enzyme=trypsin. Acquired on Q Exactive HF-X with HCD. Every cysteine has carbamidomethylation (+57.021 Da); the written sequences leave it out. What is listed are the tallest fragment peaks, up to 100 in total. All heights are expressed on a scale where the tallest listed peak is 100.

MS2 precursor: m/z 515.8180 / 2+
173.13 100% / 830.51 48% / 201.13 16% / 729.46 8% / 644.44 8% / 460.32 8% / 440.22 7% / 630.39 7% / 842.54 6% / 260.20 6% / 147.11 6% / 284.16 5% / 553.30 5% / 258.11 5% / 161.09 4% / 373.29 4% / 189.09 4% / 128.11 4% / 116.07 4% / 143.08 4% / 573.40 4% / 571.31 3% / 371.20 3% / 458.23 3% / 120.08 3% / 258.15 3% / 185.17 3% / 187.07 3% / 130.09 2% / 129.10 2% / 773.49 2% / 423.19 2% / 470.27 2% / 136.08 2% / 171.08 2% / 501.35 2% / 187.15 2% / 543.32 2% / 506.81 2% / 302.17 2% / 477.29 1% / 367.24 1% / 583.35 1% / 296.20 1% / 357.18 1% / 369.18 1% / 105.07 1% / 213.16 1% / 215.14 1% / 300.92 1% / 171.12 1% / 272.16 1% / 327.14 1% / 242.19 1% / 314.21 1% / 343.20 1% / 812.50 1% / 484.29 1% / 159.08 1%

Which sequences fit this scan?
SIGEAISILK
Match probability: 99%
Could also be: -

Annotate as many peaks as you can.
129.10 y(1)-18, 130.09 y(1)-17, 147.11 y(1), 159.08 GE-28 internal, 171.12 IG internal, 173.13 a(2), 187.07 GE internal, 201.13 b(2), 242.19 y(2)-18, 258.11 GEA internal, 258.15 b(3), 260.20 y(2), 272.16 AIS internal, 314.21 y(6)-17^2, 369.18 b(4)-18, 371.20 IGEA internal, 373.29 y(3), 440.22 b(5)-18, 458.23 b(5), 460.32 y(4), 506.81 parent-18^2, 543.32 a(6), 553.30 b(6)-18, 571.31 b(6), 573.40 y(5), 644.44 y(6), 773.49 y(7), 812.50 y(8)-18, 830.51 y(8)

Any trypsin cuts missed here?
Missed cleavages: none.